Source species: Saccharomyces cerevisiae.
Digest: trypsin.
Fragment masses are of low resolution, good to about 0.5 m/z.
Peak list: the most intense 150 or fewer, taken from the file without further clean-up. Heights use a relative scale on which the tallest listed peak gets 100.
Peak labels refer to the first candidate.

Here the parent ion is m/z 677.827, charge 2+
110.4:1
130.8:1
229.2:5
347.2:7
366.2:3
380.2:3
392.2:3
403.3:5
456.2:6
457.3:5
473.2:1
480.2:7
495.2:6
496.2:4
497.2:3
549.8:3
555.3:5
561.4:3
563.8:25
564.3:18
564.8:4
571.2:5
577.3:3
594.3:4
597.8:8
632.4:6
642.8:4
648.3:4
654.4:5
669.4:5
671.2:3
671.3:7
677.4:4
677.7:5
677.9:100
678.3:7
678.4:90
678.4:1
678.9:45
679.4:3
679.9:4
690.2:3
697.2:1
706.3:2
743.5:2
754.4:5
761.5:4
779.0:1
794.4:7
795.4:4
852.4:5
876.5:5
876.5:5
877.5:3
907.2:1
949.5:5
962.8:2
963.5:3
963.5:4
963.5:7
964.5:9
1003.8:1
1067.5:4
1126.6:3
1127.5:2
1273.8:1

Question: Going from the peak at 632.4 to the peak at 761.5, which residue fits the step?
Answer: Gap of 129.1 observed, consistent with residue mass 129.0 for glutamate (E).

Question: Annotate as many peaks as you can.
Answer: 403.3 [y3 +QKK], 561.4 [y5 +SA], 632.4 [y6 +A], 761.5 [y7 +E], 876.5 [y8 +D], 963.5 [y9 +S], 1126.6 [y10 +Y], 563.8 [y10++], 229.2 [b2 +DI], 392.2 [b3 +Y], 594.3 [b5 +SD], 794.4 [b7 +EA], 743.5 [y7-H2O], 473.2 [y9-H2O++], 706.3 [b6-NH3], 795.4 [b7 M+1], 1127.5 [y10 M+1]

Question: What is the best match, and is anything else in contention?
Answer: DIYSDEASAQKK (high)

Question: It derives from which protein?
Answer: Small ribosomal subunit protein uS5 (RPS2, P25443), residues 241 to 252.

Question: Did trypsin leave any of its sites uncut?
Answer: 1 left uncut: after K11.